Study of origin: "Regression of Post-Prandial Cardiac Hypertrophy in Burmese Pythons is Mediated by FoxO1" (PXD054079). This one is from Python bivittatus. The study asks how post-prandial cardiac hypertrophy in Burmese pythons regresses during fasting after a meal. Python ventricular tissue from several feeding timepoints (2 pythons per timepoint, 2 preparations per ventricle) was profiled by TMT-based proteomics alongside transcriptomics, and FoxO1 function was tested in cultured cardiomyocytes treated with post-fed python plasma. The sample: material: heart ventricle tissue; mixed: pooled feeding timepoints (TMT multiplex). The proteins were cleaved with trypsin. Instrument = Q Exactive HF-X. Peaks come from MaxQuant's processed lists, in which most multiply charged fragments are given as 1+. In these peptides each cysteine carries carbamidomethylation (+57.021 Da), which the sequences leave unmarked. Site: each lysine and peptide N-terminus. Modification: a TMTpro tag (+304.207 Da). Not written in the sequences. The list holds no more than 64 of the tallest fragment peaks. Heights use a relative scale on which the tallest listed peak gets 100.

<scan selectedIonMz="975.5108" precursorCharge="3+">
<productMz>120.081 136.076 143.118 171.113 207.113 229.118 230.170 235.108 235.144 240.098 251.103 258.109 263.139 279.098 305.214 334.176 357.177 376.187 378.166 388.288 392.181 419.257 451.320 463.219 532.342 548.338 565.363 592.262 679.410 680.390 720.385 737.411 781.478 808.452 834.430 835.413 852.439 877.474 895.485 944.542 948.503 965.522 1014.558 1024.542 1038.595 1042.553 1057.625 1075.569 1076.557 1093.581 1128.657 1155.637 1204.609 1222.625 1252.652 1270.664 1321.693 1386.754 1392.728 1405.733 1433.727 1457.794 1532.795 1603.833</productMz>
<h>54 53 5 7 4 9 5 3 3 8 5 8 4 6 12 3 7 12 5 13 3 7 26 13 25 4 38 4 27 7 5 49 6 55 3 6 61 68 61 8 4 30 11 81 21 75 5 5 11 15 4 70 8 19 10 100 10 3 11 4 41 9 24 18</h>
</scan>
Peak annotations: 451.320 is y1+ +K; 565.363 is y2+ +N; 680.390 is y3+ +D; 737.411 is y4+ +G; 852.439 is y5+ +D; 965.522 is y6+ +L; 1093.581 is y7+ +Q; 1222.625 is y8+ +E; 1321.693 is y9+ +V; 1392.728 is y10+ +A; 419.257 is b1+ +N; 532.342 is b2+ +I; 679.410 is b3+ +F; 808.452 is b4+ +E; 895.485 is b5+ +S; 1042.553 is b6+ +F; 1155.637 is b7+ +I; 1270.664 is b8+ +D; 1433.727 is b9+ +Y; 1532.795 is b10+ +V; 1603.833 is b11+ +A; 548.338 is y2-NH3+; 720.385 is y4-NH3+; 834.430 is y5-H2O+; 835.413 is y5-NH3+; 948.503 is y6-NH3+; 1075.569 is y7-H2O+; 1076.557 is y7-NH3+; 1204.609 is y8-H2O+; 877.474 is b5-H2O+; 1024.542 is b6-H2O+; 1252.652 is b8-H2O+; 1014.558 is a6+; 1405.733 is a9+; 143.118 is int(VA-CO); 171.113 is int(VA); 207.113 is int(SF-CO); 229.118 is int(ID); 235.108 is int(SF); 235.144 is int(YV-CO); 240.098 is int(EQ-H2O); 251.103 is int(DY-CO); 258.109 is int(EQ); 263.139 is int(YV); 279.098 is int(DY); 334.176 is int(YVA); 357.177 is int(VEQ); 376.187 is int(FID); 378.166 is int(DYV); 392.181 is int(IDY); 463.219 is int(SFID); 120.081 is immonium F; 136.076 is immonium Y; 305.214 is tag ion
Likeliest peptide: NIFESFIDYVAVEQLDGDNK, probability 99%
Mass error: +0.2 ppm; Intensity explained: 94%; Bond coverage: 19 of 19; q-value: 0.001; Protein's organism: Python bivittatus; Observed mass: 2923.511 Da; Residues the ladder does not order: none